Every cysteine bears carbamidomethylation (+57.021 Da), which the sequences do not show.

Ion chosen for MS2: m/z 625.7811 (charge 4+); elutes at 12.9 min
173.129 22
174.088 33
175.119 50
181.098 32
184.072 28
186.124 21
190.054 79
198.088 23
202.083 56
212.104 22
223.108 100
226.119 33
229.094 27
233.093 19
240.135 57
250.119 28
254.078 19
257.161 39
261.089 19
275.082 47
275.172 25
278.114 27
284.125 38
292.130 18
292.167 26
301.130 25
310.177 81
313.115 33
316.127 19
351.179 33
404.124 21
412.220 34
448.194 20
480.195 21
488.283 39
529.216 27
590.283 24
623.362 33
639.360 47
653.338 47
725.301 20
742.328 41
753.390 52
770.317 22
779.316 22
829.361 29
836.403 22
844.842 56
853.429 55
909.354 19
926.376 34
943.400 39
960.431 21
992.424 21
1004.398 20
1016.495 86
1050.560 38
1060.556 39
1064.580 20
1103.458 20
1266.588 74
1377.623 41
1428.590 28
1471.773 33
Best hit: NSNVHYNNYQSYYNNHNVQK
Confidence: firm, 99%
Elemental formula: C108H150N34O36 | Error: +0.0 ppm | Matched intensity: 32% | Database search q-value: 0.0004
Annotated peaks: 1016.495: y8, 1266.588: y10, 202.083: b2, 853.429: y7, 1377.623: y11-NH3, 257.161: y2-H2O, 488.283: y4, 943.400: b8, 926.376: b8-NH3, 174.088: a2, 351.179: internal NVH, 829.361: b7, 184.072: b2-H2O, 529.216: internal HYNN, 275.172: y2, 590.283: y9^2+, 836.403: y7-NH3, 480.195: internal NNHN, 316.127: b3

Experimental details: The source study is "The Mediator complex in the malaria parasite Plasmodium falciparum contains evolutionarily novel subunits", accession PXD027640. The sample under study is from Plasmodium falciparum 3D7. Recorded for this sample: strain: 3D7; genotype: PfMed31 HA-tagged; treatment: bait: PfMed31-HA. The protease here was trypsin. Data were collected on Q Exactive.